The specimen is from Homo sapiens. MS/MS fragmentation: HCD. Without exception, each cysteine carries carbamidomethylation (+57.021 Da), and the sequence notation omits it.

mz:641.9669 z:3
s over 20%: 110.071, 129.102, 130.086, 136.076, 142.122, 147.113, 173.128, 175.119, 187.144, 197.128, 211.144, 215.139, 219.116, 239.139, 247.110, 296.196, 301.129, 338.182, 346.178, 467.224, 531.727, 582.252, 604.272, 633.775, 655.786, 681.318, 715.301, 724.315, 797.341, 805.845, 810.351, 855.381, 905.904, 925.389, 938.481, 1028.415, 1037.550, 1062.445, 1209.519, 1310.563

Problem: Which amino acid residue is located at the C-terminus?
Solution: The residue is arginine (R).

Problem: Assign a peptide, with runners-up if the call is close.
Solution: ITVYHTFHDEVDEYR [almost certain, 99%]

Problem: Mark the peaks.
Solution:
mz,ion
805.845,y12++
724.315,y11++
905.904,y14++
855.381,y13++
338.182,y2+
187.144,a2+
925.389,y7+
136.076,immonium Y
215.139,b2+
110.071,immonium H
1062.445,y8+
1310.563,y10+
301.129,YH internal
467.224,y3+
1209.519,y9+
197.128,b2-H2O+
681.318,y5+
296.196,b3-H2O+
582.252,y4+
655.786,y10++
604.272,y14+++
531.727,y8++
175.119,y1+